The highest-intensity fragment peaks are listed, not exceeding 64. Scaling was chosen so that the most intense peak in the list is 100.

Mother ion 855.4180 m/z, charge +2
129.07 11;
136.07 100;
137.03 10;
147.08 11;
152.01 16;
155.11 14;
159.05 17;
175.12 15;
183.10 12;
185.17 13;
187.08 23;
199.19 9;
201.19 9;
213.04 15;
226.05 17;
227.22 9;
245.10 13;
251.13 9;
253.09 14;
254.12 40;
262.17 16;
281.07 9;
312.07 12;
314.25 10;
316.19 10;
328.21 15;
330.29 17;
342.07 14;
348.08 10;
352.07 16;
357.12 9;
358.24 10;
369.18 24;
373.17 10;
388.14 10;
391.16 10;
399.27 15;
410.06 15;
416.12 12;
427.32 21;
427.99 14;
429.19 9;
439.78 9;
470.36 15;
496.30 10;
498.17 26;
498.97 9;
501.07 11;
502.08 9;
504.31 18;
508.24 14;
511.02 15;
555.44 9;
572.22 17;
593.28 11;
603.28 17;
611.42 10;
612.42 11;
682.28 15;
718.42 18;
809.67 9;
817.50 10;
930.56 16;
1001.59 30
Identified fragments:
- y1, 147.08
- y2, 262.17
- y3, 391.16
- y4, 504.31
- y5, 603.28
- y6, 718.42
- y7, 817.50
- y8, 930.56
- y9, 1001.59
- b2, 281.07
- b3, 352.07
- y2-17, 245.10
- y3-18, 373.17
- b2-98, 183.10
- b3-98, 254.12
- b4-98, 369.18
- b5-98, 498.17
- b6-98, 611.42
- b7-98, 682.28
- a2, 253.09
- b5-98 isotope, 498.97
Peptide: S(ph)LADELALVDVLEDK
Confidence: 99%
Share of listed intensity explained: 36%
Backbone bonds with an ion: 11 of 14
Source protein: L-lactate dehydrogenase B chain (Ldhb, P16125)
Protein's organism: Mus musculus
Observed mass: 1708.821 Da
Stretches of unproven order: S1-L2, D4-L6

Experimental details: Sample source (organism): Mus musculus. Mass spectrometer used: Orbitrap Fusion Lumos. Expect fragment mass errors of up to 0.5 m/z.